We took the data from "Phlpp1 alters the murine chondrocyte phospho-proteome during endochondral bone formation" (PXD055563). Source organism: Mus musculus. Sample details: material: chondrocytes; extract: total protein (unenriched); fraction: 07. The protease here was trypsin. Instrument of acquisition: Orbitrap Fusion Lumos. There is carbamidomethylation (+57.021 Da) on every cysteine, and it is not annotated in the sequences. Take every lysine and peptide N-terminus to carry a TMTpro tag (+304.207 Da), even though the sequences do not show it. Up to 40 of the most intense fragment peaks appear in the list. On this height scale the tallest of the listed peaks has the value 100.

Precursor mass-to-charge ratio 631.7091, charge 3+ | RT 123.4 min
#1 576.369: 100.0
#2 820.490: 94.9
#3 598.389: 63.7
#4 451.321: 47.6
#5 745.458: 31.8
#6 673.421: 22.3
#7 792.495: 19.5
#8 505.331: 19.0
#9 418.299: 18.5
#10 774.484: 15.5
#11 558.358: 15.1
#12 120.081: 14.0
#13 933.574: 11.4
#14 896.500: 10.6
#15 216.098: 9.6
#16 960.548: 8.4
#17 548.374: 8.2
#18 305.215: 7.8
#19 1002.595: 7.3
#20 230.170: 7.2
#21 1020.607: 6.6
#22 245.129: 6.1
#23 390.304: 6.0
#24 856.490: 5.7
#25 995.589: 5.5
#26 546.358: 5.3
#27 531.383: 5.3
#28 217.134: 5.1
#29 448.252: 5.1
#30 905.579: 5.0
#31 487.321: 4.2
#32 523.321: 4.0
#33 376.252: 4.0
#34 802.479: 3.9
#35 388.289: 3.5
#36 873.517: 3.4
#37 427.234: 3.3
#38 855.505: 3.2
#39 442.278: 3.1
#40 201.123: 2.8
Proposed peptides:
1) LSAPFISQFFK - 0.99
Calculated mass: 1892.1057 Da; Precursor mass error: -0.1 ppm; Bond coverage: 10 of 10; Taxon: Mus musculus; Precursor neutral mass: 1892.105 Da; Residues the ladder does not order: none
Ions assigned:
m/z 120.081: Imm-F
m/z 201.123: internal IS
m/z 216.098: internal SQ
m/z 217.134: internal PF-CO
m/z 245.129: internal PF
m/z 305.215: intact tag
m/z 390.304: a1
m/z 418.299: b1
m/z 451.321: y1
m/z 487.321: b2-H2O
m/z 505.331: b2
m/z 548.374: a3
m/z 558.358: b3-H2O
m/z 576.369: b3
m/z 598.389: y2
m/z 673.421: b4
m/z 745.458: y3
m/z 792.495: a5
m/z 802.479: b5-H2O
m/z 820.490: b5
m/z 855.505: y4-H2O
m/z 856.490: y4-NH3
m/z 873.517: y4
m/z 905.579: a6
m/z 933.574: b6
m/z 960.548: y5
m/z 1002.595: b7-H2O
m/z 1020.607: b7